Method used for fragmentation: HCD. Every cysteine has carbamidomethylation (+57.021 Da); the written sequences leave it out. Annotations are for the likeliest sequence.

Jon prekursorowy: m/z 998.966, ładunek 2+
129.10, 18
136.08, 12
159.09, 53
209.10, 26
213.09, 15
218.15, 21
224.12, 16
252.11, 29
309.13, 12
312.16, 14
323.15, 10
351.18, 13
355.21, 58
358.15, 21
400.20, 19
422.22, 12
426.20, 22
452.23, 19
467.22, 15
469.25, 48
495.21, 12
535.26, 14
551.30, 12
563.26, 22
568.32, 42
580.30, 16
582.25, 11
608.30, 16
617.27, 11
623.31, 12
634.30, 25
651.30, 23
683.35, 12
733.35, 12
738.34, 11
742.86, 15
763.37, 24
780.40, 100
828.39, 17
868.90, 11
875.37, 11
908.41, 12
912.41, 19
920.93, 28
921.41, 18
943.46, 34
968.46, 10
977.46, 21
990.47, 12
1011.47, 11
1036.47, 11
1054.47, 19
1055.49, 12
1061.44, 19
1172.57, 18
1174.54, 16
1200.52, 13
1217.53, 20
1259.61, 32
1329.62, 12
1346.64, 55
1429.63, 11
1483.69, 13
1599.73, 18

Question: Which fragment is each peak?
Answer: 218.15 [y2+]; 355.21 [y3+]; 469.25 [y4+]; 568.32 [y5+]; 683.35 [y6+]; 780.40 [y7+]; 943.46 [y8+]; 1172.57 [y10+]; 1259.61 [y11+]; 1346.64 [y12+]; 1483.69 [y13+]; 920.93 [y16++]; 400.20 [b3+]; 651.30 [b5+]; 738.34 [b6+]; 1054.47 [b9+]; 1217.53 [b10+]; 1429.63 [b12+]; 452.23 [y4-NH3+]; 551.30 [y5-NH3+]; 763.37 [y7-NH3+]; 1329.62 [y12-NH3+]; 733.35 [y13-H2O++]; 912.41 [y16-NH3++]; 908.41 [b8-H2O+]; 1036.47 [b9-H2O+]; 1200.52 [b10-NH3+]; 129.10 [a1+]; 623.31 [a5+]; 990.47 [precursor-NH3++]; 209.10 [int(HA)]; 213.09 [int(PD)]; 224.12 [int(NH-CO)]; 252.11 [int(NH)]; 309.13 [int(GNH)]; 312.16 [int(PDV)]; 323.15 [int(NHA)]; 351.18 [int(VNH)]; 358.15 [int(WGN)]; 422.22 [int(VNHA)]; 426.20 [int(PDVN)]; 495.21 [int(WGNH)]; 563.26 [int(PDVNH)]; 634.30 [int(PDVNHA)]; 136.08 [Imm-Y]; 159.09 [Imm-W]

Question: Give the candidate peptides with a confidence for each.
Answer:
- [+43.0058]-IWGNHSSTQYPDVNHAK (99%)